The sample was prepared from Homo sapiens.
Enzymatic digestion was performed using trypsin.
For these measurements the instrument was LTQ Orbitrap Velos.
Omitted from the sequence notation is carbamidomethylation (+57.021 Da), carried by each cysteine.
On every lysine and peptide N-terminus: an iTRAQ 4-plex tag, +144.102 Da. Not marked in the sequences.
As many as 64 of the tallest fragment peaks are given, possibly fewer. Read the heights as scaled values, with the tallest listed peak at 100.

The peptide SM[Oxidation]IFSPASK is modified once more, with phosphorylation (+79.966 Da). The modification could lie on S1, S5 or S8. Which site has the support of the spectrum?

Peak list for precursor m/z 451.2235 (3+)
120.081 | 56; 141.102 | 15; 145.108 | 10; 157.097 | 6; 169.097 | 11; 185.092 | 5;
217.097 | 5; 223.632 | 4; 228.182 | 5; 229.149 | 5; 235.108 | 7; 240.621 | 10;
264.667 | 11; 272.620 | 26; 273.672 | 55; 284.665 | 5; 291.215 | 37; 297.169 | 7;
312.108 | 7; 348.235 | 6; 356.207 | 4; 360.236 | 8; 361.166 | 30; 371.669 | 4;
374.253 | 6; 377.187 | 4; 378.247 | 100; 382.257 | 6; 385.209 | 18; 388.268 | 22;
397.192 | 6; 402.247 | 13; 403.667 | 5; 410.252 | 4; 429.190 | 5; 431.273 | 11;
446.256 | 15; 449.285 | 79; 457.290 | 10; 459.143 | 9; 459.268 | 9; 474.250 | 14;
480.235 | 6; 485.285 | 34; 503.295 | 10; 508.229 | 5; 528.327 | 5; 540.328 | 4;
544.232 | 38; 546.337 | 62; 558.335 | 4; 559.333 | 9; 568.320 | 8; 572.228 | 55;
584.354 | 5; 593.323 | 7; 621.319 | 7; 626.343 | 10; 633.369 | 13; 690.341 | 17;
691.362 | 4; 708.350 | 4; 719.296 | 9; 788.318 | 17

The site of modification is S1; the peptide is S[Phospho]M[Oxidation]IFSPASK. The evidence from b3 at 572.228, y5 at 633.369 and b4 at 719.296 fits S1 and not S5. On the basis of y2 at 378.247, y3 at 449.285 and y4 at 546.337, the site that fits is S1, not S8.

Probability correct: 0.99
Fragment assignments:
imm(F) 120.081
internal-PA-CO 141.102
tag ion 145.108
internal-SP-CO 157.097
internal-PA 169.097
internal-SP 185.092
internal-FS-H2O 217.097
internal-FS 235.108
y4-H2O++ 264.667
y4++ 273.672
y1 291.215
b1 312.108
y2-H2O 360.236
b2-H3PO4 361.166
y2 378.247
y3-H2O 431.273
y3 449.285
b2 459.143
b3-H3PO4 474.250
b3-CH4SO 508.229
y4-H2O 528.327
a3 544.232
y4 546.337
b3 572.228
b4-H3PO4 621.319
y5 633.369
b5-H3PO4 708.350
b4 719.296
b5-H2O 788.318